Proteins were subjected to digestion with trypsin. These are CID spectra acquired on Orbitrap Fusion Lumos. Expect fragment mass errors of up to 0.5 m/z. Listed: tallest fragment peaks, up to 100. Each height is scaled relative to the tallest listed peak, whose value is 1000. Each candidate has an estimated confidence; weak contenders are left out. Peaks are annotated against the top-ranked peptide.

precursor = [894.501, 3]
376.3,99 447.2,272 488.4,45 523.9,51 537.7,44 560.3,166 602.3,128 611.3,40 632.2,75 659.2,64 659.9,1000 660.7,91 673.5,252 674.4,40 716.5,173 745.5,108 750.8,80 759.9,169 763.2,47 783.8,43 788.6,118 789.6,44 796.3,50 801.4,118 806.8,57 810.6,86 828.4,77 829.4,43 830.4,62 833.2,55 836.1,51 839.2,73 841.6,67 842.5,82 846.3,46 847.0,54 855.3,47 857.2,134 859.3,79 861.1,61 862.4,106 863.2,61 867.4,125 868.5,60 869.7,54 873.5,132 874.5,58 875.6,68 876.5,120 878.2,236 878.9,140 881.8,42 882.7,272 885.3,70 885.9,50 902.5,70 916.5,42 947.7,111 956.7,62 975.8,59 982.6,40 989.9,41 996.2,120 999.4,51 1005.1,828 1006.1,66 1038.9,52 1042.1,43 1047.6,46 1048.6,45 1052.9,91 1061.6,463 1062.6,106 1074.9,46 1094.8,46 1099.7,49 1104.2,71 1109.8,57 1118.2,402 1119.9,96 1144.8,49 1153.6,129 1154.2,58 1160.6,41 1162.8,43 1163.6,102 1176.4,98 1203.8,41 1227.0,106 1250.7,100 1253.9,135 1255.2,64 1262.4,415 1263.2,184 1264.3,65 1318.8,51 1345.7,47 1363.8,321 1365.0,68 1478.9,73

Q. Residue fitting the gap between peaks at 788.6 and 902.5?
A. Measured gap 113.9 versus residue mass 114.0: a match to asparagine (N).

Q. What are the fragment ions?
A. 376.3 [y1], 447.2 [y2], 560.3 [y3], 602.3 [b7(2+)], 659.9 [b8(2+)], 673.5 [y4], 674.4 [y4 isotope], 716.5 [b9(2+)], 759.9 [b10(2+)], 788.6 [y5], 789.6 [y5 isotope], 801.4 [b11-H2O(2+)], 810.6 [b11(2+)], 902.5 [y6], 947.7 [b13(2+)], 996.2 [b14-H2O(2+)], 1005.1 [b14(2+)], 1061.6 [b15(2+)], 1118.2 [b16(2+)], 1119.9 [y16(2+)], 1153.6 [b17(2+)], 1163.6 [y8], 1176.4 [y17(2+)], 1203.8 [b7], 1250.7 [y9], 1318.8 [b8], 1363.8 [y10], 1478.9 [y11]

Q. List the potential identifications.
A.
* (+229.16)-TLSSK(+229.16)VEDLSTC(+57.02)NDLIAK(+229.16), high, 99%

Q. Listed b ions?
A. b7, b8, b9, b10, b11, b13, b14, b15, b16 and b17.

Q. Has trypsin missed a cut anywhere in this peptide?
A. The chain stayed uncut after K5, which makes 1.

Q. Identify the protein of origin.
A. Oxysterol-binding protein (Osbp, D4A9D8), residues 211 to 228.

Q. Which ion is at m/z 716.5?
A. m/z 716.5 represents b9(2+), namely the first 9 residues (TLSSKVEDL), charge 2+.